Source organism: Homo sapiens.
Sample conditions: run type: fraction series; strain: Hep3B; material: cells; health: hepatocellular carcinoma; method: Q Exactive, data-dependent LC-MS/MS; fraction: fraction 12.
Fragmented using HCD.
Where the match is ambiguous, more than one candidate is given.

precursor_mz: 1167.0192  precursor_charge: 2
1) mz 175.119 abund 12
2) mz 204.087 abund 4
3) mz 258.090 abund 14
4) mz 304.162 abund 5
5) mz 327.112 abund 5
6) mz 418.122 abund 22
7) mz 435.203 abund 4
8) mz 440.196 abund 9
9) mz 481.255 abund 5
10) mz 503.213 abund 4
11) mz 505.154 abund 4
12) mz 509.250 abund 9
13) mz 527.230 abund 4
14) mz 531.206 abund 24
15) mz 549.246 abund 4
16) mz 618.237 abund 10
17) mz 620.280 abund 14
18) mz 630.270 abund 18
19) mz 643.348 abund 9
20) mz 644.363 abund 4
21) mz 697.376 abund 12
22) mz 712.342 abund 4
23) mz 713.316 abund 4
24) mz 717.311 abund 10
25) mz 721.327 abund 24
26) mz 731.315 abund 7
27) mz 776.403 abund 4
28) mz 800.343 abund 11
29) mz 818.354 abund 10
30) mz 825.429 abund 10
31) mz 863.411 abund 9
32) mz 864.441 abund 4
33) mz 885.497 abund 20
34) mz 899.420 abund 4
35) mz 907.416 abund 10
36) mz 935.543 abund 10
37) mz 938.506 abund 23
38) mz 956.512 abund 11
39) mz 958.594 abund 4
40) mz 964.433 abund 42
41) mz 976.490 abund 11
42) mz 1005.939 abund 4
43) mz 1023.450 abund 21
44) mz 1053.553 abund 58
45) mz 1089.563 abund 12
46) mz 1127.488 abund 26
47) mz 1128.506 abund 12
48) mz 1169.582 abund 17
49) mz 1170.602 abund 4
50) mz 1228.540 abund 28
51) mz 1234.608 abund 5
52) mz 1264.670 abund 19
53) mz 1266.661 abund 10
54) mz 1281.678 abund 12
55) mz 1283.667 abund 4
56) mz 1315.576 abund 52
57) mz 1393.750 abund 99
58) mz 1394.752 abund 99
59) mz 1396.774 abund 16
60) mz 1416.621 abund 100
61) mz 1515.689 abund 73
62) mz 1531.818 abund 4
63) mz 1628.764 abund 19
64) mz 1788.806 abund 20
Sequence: VTSPC(cam)C(cam)IVTSTYGWTANMER
Match confidence: very high
Modifications: carbamidomethylation on C5 and carbamidomethylation on C6 | Chemical formula: C98H153N27O33S3 | Calculated mass: 2332.0286 Da | Explained intensity: 49% | Bonds covered: 16 of 19 | From protein: Heat shock protein HSP 90-alpha (HSP90AA1, P07900) | Protein positions: 593-612
Assigned peaks:
1416.621,y12
1515.689,y13
1315.576,y11
964.433,y8
1228.540,y10
1127.488,y9
531.206,internal-PC(cam)C(cam)I
721.327,y6
418.122,internal-PC(cam)C(cam)
1023.450,y17 2+
1788.806,y15
1628.764,y14
630.270,internal-PC(cam)C(cam)IV
258.090,internal-PC(cam)
620.280,y5
175.119,y1
800.343,b7-H2O
907.416,y7
818.354,b7
304.162,y2
505.154,internal-SPC(cam)C(cam)
527.230,b5-H2O
899.420,b8-H2O
549.246,y4
435.203,y3